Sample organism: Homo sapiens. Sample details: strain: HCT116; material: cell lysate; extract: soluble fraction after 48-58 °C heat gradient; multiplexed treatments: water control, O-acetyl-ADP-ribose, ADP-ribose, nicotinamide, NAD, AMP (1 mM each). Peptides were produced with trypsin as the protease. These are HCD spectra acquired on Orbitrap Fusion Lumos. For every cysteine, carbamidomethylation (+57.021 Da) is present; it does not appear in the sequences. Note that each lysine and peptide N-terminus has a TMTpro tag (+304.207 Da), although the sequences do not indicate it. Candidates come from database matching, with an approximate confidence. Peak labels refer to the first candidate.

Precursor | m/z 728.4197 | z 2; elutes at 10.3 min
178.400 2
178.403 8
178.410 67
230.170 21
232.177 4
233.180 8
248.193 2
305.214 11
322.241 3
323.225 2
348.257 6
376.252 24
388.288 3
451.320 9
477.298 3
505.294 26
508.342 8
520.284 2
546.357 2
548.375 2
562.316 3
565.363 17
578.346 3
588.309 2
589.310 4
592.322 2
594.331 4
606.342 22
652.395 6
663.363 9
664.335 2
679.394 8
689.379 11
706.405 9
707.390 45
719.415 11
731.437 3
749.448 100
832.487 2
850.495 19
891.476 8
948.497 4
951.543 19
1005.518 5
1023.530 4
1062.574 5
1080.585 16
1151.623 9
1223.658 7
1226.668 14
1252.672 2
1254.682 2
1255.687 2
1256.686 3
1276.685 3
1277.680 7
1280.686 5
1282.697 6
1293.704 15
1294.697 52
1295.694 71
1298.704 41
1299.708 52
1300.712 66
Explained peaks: 305.214 [tag ion]; 348.257 [a(1)+]; 376.252 [b(1)+]; 451.320 [y(1)+]; 477.298 [a(2)+]; 505.294 [b(2)+]; 508.342 [y(2)+]; 565.363 [y(3)+]; 578.346 [a(3)+]; 606.342 [b(3)+]; 652.395 [y(4)+]; 679.394 [a(4)+]; 689.379 [b(4)-H2O+]; 707.390 [b(4)+]; 719.415 [precursor-H2O++]; 731.437 [y(5)-H2O+]; 749.448 [y(5)+]; 832.487 [y(6)-H2O+]; 850.495 [y(6)+]; 891.476 [b(6)+]; 948.497 [b(7)+]; 951.543 [y(7)+]; 1005.518 [b(8)+]; 1062.574 [y(8)-H2O+]; 1080.585 [y(8)+]
Proposed peptide: AETTPSGGK - 99%
Mods: only the fixed ones
Calculated monoisotopic mass: 1454.8226 Da
Error: +1.5 ppm
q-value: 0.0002
From protein: Dipeptidyl peptidase 8 (DPP8, Q6V1X1)
Order not fixed by the main ion series: none